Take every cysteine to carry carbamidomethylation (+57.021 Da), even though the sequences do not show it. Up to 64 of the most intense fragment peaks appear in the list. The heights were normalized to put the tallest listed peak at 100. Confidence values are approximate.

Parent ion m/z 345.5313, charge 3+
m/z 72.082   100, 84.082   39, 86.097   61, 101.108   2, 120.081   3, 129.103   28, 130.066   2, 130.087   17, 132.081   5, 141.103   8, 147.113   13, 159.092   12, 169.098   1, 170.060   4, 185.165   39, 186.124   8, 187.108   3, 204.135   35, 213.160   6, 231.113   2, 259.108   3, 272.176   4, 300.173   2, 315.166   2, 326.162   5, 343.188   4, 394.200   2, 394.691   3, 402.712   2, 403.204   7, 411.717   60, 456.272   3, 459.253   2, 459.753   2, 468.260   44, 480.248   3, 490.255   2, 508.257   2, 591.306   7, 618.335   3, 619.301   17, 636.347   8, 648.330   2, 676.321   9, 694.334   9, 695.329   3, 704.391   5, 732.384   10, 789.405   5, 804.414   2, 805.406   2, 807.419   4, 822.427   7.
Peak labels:
ion	m/z
immonium V	72.082
immonium K-NH3	84.082
immonium L/I	86.097
immonium K	101.108
immonium F	120.081
y1-H2O	129.103
y1-NH3	130.087
y1	147.113
immonium W	159.092
a2	185.165
y2-H2O	186.124
y2-NH3	187.108
y2	204.135
b2	213.160
internal LW-CO	272.176
internal LW	300.173
y3-H2O	315.166
internal WR	343.188
y6-H2O²⁺	402.712
y6-NH3²⁺	403.204
y6²⁺	411.717
internal LWR	456.272
y7-H2O²⁺	459.253
y7-H2O²⁺+i	459.753
y7²⁺	468.260
y4	480.248
internal WRF	490.255
y5-H2O	618.335
internal WRFE	619.301
y5	636.347
y6-H2O	804.414
y6-NH3	805.406
y6	822.427
Best candidate: VLWRFEGK (prob. 99%)
Modified residues: none | Theoretical neutral mass: 1033.5709 Da | Precursor mass error: +1.1 ppm | Matched intensity: 86% | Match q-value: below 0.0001 | Protein's organism: Mus musculus | Stretches of unproven order: F5-E6

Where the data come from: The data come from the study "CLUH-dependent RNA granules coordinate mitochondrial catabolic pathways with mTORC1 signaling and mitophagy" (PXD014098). The sample derives from Mus musculus. Sample conditions: material: primary hepatocytes; genotype: liver-specific Cluh knockout. Proteins were subjected to digestion with trypsin. MS/MS on Q Exactive, fragmentation by HCD.